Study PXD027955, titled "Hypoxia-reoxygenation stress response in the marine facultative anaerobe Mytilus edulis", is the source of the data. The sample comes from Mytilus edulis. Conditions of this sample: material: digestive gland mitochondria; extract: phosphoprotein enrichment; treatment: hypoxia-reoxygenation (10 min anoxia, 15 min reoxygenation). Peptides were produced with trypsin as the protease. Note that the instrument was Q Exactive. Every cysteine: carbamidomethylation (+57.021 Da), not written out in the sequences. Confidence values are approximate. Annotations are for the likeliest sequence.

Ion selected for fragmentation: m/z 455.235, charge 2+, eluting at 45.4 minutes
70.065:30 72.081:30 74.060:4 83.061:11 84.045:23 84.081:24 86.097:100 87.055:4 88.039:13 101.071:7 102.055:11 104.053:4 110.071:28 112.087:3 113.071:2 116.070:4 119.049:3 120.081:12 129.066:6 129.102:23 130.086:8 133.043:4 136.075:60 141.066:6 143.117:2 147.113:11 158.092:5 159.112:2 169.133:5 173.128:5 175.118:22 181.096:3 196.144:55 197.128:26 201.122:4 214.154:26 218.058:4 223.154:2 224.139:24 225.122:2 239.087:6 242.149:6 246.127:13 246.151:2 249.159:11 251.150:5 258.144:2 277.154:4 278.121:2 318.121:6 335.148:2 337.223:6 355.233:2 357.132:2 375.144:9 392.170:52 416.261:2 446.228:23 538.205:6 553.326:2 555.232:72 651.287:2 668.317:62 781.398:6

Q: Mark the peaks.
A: immonium L/I (86.097) | y4+ (555.232) | y5+ (668.317) | immonium Y (136.075) | y3+ (392.170) | a2+ (214.154) | b2-H2O+ (224.139) | immonium Q-NH3 (84.045) | precursor-H2O++ (446.228) | y1+ (175.118) | int. LY-CO (249.159) | y3-NH3+ (375.144) | a1+ (101.071) | y6+ (781.398) | y2-NH3+ (318.121) | y4-NH3+ (538.205) | b3-H2O+ (337.223) | b2+ (242.149) | y1-NH3+ (158.092) | immonium C(cam) (133.043) | int. LY (277.154) | int. GC (218.058) | immonium R-NH3 (112.087) | y4++ (278.121) | b2-NH3+ (225.122) | b3+ (355.233) | y5-NH3+ (651.287) | y2+ (335.148)

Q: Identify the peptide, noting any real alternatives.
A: QLLYGCR (confidence 99%)